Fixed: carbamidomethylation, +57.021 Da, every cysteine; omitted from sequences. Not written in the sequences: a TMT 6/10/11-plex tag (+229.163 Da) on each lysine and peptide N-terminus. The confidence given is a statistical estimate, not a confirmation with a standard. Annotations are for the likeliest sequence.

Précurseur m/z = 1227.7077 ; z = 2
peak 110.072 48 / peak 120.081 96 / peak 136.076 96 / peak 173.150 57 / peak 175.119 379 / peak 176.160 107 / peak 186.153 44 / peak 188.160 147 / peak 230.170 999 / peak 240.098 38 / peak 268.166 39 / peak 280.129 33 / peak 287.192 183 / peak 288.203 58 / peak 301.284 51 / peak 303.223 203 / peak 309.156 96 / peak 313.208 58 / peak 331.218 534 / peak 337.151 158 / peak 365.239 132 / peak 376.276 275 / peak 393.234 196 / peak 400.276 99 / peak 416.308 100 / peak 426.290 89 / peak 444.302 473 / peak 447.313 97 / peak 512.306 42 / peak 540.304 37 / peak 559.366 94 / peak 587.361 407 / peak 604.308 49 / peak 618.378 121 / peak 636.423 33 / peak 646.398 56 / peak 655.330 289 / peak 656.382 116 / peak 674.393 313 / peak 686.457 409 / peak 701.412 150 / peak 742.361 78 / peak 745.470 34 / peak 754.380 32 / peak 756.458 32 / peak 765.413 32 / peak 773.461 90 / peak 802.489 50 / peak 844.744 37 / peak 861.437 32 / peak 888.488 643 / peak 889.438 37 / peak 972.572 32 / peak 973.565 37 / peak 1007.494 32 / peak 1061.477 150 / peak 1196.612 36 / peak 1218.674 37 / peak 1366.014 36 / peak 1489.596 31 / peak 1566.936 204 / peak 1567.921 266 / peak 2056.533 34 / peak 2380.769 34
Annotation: 175.119 = y1; 230.170 = intact tag; 268.166 = internal PLG; 288.203 = y2; 303.223 = a1; 331.218 = b1; 416.308 = a2; 426.290 = b2-H2O; 444.302 = b2; 559.366 = a3; 587.361 = b3; 646.398 = a4; 656.382 = b4-H2O; 674.393 = b4; 686.457 = y6; 745.470 = a5; 773.461 = b5; 888.488 = b6; 1566.936 = y15
Top hit: TLE[Methyl]SVDPLGGLNTIDILTAIR (confidence 0.40)
Precursor neutral mass: 2453.401 Da

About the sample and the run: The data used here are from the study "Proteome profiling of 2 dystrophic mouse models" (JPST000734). The origin of the sample is Mus musculus. The enzyme used for digestion was trypsin. Setup: Q Exactive, HCD.